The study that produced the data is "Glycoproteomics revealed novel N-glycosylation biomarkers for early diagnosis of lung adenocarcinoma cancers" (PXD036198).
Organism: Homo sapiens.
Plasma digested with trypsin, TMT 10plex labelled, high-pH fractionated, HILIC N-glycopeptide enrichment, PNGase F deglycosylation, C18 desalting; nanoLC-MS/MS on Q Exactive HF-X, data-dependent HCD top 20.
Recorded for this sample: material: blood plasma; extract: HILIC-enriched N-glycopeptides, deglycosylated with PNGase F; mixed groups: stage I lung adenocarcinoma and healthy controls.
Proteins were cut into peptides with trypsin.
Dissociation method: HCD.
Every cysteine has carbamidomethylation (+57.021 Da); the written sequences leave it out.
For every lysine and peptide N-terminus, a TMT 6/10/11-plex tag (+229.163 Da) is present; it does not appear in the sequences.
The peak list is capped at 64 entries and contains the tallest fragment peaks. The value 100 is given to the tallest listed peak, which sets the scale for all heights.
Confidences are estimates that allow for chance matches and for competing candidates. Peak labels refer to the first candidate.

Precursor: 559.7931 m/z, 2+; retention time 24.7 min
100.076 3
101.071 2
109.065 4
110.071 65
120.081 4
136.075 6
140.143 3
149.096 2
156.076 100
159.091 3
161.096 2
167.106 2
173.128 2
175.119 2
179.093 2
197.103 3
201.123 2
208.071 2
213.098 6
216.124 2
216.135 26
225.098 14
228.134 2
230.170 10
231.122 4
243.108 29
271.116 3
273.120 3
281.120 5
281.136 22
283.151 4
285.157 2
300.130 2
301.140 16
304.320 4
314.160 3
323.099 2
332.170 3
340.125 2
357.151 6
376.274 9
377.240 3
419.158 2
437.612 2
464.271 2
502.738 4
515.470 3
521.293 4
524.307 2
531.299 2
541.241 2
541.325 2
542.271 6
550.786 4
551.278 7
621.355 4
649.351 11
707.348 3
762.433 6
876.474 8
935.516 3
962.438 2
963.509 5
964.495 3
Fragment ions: 101.071 is immonium Q, 110.071 is immonium H, 120.081 is immonium F, 156.076 is y1, 225.098 is y2-18, 228.134 is int. LN, 230.170 is whole tag, 243.108 is y2, 273.120 is int. SGQ, 340.125 is y3-17, 357.151 is y3, 377.240 is b1, 464.271 is b2, 521.293 is b3, 550.786 is p-18^2, 551.278 is p-17^2, 621.355 is a4, 649.351 is b4, 762.433 is b5, 876.474 is b6, 935.516 is a7, 963.509 is b7
Leading candidate: FSGQLNSH, 99%
Molecular formula: C46[13C]4H76N13[15N]O15
Precursor mass error: -0.2 ppm
Intensity explained: 62%
Cleavages seen: 7 of 7
Species: Homo sapiens
Neutral mass: 1117.572 Da